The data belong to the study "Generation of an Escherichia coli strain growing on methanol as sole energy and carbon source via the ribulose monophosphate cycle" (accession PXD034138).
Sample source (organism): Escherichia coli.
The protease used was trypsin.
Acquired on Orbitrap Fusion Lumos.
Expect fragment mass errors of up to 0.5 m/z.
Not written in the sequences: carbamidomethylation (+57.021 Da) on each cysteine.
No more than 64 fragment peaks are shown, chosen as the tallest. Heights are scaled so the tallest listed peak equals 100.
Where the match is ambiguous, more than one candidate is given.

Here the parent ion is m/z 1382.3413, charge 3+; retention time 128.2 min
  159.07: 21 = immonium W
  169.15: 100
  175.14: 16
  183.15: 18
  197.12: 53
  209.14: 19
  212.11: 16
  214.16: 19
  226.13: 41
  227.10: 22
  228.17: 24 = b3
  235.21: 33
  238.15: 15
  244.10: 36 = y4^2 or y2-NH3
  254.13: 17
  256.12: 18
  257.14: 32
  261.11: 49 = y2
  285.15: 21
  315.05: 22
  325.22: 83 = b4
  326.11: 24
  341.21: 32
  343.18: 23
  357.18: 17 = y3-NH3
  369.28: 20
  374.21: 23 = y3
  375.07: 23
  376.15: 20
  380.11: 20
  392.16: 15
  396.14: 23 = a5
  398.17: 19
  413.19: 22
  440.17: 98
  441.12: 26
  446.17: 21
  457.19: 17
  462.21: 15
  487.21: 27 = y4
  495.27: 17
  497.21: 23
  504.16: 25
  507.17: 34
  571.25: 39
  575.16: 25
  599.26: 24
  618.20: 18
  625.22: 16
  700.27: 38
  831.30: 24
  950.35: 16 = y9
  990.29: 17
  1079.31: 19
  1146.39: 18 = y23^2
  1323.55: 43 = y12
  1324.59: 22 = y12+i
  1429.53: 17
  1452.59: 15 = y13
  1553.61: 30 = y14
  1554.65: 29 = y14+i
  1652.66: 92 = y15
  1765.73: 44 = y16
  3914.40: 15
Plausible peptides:
* AGVPVQDMEMWQFHPTGIAGAGVLVTEGCRGEGGYLLNK - 90%
Chemical formula: C182H282N50O55S3
Theoretical neutral mass: 4143.9969 Da
Explained intensity: 34%
Backbone bonds with an ion: 12 of 38
Protein: Succinate dehydrogenase flavoprotein subunit (sdhA, P0AC43)